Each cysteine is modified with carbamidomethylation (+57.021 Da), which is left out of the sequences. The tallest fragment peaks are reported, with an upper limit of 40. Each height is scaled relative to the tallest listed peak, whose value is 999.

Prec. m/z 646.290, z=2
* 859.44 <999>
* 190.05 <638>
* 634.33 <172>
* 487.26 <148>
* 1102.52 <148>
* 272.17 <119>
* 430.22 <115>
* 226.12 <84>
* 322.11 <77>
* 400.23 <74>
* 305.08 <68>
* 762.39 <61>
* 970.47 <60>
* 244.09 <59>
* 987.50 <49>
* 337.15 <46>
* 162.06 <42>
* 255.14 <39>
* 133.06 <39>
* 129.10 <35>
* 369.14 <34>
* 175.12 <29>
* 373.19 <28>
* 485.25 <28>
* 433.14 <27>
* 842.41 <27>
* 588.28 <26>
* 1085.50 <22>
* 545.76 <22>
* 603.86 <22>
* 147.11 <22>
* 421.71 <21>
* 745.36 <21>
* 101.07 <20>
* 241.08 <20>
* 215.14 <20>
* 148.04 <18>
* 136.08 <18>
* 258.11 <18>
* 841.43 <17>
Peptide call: [+42.0106]-M[+15.9949]DQPQFSGAPR - 99%
Modifications: acetylation on the N-terminus and oxidation on M1 | Molecular formula: C54H82N16O19S | Share of listed intensity explained: 90% | Bonds covered: 9 of 10 | Protein: Obscurin (OBSCN, Q5VST9) | Organism: Homo sapiens | Precursor neutral mass: 1290.565 Da
Explained peaks: 175.12 y1, 272.17 y2, 400.23 y4, 487.26 y5, 634.33 y6, 762.39 y7, 859.44 y8, 430.22 y8^2, 987.50 y9, 1102.52 y10, 190.05 b1, 305.08 b2, 433.14 b3, 255.14 y2-NH3, 745.36 y7-NH3, 373.19 y7-NH3^2, 841.43 y8-H2O, 842.41 y8-NH3, 421.71 y8-NH3^2, 970.47 y9-NH3, 485.25 y9-H2O^2, 1085.50 y10-NH3, 241.08 b2-CH4SO, 369.14 b3-CH4SO, 162.06 a1, 226.12 internal-QP, 244.09 internal-DQ, 588.28 internal-PQFSGA, 101.07 imm Q

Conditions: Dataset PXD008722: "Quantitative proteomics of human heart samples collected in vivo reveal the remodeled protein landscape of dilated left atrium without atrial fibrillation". Source organism: Homo sapiens. Experimental condition: material: right atrium biopsy; clinical group: mitral valve regurgitation; fraction: 2. Cleavage enzyme: trypsin. These are HCD spectra acquired on Q Exactive.